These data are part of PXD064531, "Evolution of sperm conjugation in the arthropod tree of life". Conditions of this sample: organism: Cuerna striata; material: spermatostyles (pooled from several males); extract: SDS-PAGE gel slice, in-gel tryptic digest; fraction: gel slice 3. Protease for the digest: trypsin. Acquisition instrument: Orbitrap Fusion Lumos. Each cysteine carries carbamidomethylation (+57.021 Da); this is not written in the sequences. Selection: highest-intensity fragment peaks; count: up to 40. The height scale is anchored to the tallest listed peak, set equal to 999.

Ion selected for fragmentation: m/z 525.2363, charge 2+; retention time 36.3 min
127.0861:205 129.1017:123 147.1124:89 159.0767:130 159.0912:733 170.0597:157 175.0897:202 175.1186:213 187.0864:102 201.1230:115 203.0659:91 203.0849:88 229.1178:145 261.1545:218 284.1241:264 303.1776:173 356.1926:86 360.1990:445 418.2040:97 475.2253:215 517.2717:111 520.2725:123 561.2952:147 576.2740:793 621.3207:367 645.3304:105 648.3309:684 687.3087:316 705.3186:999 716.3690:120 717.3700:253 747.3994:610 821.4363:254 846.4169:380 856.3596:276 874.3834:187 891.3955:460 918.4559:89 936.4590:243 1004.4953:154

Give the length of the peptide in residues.
Length: 9 residues.

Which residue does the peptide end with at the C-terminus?
That is arginine (R).

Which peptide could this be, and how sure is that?
1. SAWETDQGR, 0.99

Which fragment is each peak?
705.3186: y6 | 576.2740: y5 | 159.0912: imm. W | 891.3955: y7 | 360.1990: y3 | 687.3087: y6-H2O | 475.2253: y4 | 175.1186: y1 | 159.0767: b2
Further peaks fit a co-eluting peptide: AMEAQVDAGR, 2+, precursor 524.25. Ions: 203.0849: b2 | 303.1776: y3 | 418.2040: y4 | 517.2717: y5 | 645.3304: y6 | 716.3690: y7